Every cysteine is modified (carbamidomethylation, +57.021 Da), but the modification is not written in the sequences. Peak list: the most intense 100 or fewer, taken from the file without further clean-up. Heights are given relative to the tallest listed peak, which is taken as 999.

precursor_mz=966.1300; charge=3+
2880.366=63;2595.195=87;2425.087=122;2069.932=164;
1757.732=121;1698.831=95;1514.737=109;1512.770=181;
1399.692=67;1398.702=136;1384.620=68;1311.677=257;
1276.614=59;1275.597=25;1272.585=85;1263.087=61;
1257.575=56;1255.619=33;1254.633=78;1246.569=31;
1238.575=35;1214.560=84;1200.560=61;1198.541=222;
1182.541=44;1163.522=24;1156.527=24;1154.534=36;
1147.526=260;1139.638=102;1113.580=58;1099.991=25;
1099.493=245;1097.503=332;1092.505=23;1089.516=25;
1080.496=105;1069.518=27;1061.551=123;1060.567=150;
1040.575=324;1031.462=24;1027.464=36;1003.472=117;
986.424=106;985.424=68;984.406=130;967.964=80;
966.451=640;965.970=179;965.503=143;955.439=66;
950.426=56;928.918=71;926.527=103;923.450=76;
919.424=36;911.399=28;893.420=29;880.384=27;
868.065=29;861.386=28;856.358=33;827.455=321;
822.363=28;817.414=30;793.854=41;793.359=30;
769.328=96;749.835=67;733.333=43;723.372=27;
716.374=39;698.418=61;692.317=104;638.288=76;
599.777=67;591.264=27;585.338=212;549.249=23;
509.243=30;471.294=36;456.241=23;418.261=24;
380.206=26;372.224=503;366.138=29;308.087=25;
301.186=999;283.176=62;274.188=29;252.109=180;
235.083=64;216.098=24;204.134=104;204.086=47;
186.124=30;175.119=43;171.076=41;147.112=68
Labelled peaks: y1+ 147.11, y2-H2O+ 186.12, y2+ 204.13, int SQ 216.10, b2-NH3+ 235.08, b2+ 252.11, y3-H2O+ 283.18, y3+ 301.19, y4+ 372.22, b3+ 380.21, int NVEI 456.24, y5+ 471.29, b4+ 509.24, b9++ 549.25, y6+ 585.34, b10-NH3++ 591.26, b10++ 599.78, b5+ 638.29, b12++ 692.32, y7+ 698.42, b13++ 749.84, b6+ 769.33, b14++ 793.36, y8+ 827.46, b7+ 856.36, y9+ 926.53, b17++ 928.92, b8+ 984.41, y10+ 1040.58, b9-NH3+ 1080.50, b9+ 1097.50, y11+ 1139.64, b21-H2O++ 1147.53, b21++ 1156.53, b10+ 1198.54, b23++ 1263.09, y13+ 1311.68, y14+ 1398.70, y17+ 1698.83, b16+ 1757.73, b19+ 2069.93
What it could be:
1. NHKEEMSQLTGQN[Deamidated]SGDVNVEINVAPGK, probability 0.70
2. NHKEEMSQLTGQ[Deamidated]NSGDVNVEINVAPGK, probability 0.30
Source protein: Keratin, type I cytoskeletal 9 (KRT9, P35527) | Organism: Homo sapiens | Measured neutral mass: 2895.368 Da

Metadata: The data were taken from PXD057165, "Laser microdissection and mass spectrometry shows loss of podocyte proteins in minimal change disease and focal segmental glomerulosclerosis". Material from Homo sapiens was analysed. Experimental condition: material: kidney glomeruli (laser-microdissected, FFPE biopsy); clinical group: primary focal segmental glomerulosclerosis. Cleavage enzyme: trypsin. Measured on Q Exactive.